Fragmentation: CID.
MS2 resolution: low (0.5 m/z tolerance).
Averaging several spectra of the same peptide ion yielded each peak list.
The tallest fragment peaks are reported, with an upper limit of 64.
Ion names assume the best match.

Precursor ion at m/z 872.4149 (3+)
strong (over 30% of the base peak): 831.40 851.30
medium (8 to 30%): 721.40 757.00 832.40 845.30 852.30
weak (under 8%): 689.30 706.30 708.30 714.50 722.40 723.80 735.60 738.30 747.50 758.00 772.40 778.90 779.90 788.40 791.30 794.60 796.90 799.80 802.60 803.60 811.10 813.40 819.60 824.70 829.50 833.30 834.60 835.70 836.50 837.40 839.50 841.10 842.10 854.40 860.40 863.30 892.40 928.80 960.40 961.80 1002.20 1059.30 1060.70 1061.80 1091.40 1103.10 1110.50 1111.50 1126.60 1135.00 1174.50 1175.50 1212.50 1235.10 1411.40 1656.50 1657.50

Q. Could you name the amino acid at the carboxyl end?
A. Lysine, i.e. K.

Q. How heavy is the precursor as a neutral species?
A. 2614.223 Da, found by subtracting 1.00728 from the m/z and multiplying the difference by 3.

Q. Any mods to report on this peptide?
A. Yes - oxidation on M6, oxidation on M11 and carbamidomethylation on C20.

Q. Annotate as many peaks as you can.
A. 831.40 is y8+; 721.40 is y13++; 778.90 is y14++; 757.00 is y20+++; 1174.50 is b10+; 747.50 is b13++; 1235.10 is b22++; 813.40 is y8-H2O+; 832.40 is y8+ iso1; 1175.50 is b10+ iso1

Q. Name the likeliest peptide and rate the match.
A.
  AFESNM(ox)HIIDM(ox)ATYKPGTVC(cam)AVK: firm, 99%

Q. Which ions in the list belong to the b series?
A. b10, b13 and b22.

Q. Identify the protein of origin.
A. Probable proline dehydrogenase, mitochondrial (SPCC70.03c, O74524), residues 176 to 198.

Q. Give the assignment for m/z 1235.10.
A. Peak m/z 1235.10 -> b22++: the first 22 residues (AFESNMHIIDMATYKPGTVCAV), charge 2+.

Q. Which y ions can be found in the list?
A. y8, y13, y14 and y20.